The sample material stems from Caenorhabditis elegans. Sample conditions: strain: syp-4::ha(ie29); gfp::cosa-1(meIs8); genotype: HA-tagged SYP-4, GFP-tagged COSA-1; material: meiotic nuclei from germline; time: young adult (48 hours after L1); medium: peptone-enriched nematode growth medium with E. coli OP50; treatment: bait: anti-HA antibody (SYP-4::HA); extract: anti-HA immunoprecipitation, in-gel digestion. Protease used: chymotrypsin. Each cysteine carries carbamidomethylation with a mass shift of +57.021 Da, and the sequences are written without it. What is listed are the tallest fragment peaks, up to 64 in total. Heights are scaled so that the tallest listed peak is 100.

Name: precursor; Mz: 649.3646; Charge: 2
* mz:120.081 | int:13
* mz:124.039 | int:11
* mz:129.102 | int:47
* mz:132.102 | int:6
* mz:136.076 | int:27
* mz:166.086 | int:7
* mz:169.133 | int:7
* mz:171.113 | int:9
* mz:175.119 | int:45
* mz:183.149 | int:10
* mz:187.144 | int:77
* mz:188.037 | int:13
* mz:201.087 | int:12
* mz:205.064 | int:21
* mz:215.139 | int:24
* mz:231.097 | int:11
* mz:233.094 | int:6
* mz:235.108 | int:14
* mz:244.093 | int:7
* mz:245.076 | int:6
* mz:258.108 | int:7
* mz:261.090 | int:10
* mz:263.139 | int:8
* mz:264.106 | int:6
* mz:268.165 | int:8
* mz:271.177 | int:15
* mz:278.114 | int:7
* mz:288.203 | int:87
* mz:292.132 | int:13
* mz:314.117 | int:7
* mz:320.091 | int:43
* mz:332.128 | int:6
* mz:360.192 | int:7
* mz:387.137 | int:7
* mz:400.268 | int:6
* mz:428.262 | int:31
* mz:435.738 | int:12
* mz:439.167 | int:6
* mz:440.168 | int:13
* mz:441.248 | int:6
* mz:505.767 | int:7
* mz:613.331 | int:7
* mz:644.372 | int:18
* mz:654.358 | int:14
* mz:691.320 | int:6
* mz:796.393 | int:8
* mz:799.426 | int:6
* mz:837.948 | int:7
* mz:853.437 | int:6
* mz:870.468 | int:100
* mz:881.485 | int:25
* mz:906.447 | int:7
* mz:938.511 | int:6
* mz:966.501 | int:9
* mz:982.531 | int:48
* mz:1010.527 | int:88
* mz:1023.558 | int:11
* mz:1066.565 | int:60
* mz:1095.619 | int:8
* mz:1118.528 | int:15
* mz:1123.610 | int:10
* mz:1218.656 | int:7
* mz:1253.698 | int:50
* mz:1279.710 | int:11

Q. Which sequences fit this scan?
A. TIGRPELNEIR
Confidence in the match: 0.99
Runners-up: -

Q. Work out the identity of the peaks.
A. 171.113 = IG internal, 175.119 = y(1), 187.144 = a(2), 215.139 = b(2), 244.093 = NE internal, 271.177 = y(2)-NH3, 288.203 = y(2), 400.268 = a(4), 428.262 = b(4), 435.738 = y(7)++, 441.248 = b(8)++, 505.767 = b(9)++, 644.372 = y(5), 654.358 = b(6), 853.437 = y(7)-NH3, 870.468 = y(7), 881.485 = b(8), 982.531 = a(9), 1010.527 = b(9), 1066.565 = y(9)-NH3, 1095.619 = a(10), 1123.610 = b(10)

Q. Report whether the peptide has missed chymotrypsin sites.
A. 1, after L7.

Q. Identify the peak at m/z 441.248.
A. m/z 441.248 = b(8)++; the first 8 residues (TIGRPELN), charge 2+.